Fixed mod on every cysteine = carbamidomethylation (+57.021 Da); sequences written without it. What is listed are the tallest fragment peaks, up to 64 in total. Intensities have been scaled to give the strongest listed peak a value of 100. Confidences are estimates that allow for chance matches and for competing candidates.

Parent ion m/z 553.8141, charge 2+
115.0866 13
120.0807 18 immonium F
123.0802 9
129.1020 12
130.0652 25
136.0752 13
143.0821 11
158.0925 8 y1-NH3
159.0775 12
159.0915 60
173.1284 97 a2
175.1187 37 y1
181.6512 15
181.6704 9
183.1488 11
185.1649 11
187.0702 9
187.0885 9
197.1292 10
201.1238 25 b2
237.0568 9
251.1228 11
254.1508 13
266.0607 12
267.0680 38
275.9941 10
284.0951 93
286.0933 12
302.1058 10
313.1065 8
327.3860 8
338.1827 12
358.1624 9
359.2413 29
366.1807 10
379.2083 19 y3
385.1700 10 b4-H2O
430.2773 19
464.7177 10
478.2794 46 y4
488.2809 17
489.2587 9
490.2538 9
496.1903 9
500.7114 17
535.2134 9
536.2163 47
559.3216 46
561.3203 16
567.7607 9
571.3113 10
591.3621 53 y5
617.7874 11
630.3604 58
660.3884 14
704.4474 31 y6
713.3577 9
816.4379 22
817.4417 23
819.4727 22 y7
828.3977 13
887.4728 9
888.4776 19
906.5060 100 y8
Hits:
  SLSDLLVFGR, 99%
PTMs: none | Molecular formula: C50H83N13O15 | Theoretical neutral mass: 1105.6132 Da | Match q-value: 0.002 | Taxon: Mycobacterium tuberculosis | Cleavage: one end was not made by the enzyme | Stretches of unproven order: S1-L2, F8-G9

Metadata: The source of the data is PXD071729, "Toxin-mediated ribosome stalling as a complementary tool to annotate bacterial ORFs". This one is from Mycobacterium tuberculosis H37Rv. Proteolytic enzyme: trypsin. The instrument was Orbitrap Eclipse.